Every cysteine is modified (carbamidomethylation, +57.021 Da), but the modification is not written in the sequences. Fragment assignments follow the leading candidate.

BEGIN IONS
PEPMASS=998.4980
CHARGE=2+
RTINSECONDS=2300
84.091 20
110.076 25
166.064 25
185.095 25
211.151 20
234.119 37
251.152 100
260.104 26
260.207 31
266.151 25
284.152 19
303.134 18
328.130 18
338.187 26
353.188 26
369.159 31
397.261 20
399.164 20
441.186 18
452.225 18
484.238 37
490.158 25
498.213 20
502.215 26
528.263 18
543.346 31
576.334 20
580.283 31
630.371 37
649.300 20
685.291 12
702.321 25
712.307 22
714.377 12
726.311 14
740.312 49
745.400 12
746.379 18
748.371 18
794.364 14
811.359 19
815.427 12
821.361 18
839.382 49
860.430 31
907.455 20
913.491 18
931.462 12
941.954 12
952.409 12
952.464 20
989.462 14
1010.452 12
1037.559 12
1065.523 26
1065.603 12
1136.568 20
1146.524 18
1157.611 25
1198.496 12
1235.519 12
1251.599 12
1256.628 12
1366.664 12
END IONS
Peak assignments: 543.346: y5, 630.371: y6, 745.400: y7, 860.430: y8, 931.462: y9, 1157.611: y11, 941.954: y17++, 251.152: b2, 338.187: b3, 452.225: b4, 580.283: b5, 740.312: b6, 839.382: b7, 952.464: b8, 1065.523: b9, 1136.568: b10, 1251.599: b11, 1366.664: b12, 913.491: y9-H2O, 821.361: b7-H2O, 712.307: a6, 1037.559: a9, 989.462: p-H2O++
Proposed peptide: IHSNQCVLLADDSPSVLK
Confidence: firm
Modified residues: only the fixed ones; Elemental formula: C85H142N24O29S; Calculated monoisotopic mass: 1995.0095 Da; Intensity explained: 42%; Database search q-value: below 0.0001; Measured neutral mass: 1994.981 Da

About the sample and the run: Sample details: organism: Helicobacter pylori. Digestion enzyme: trypsin.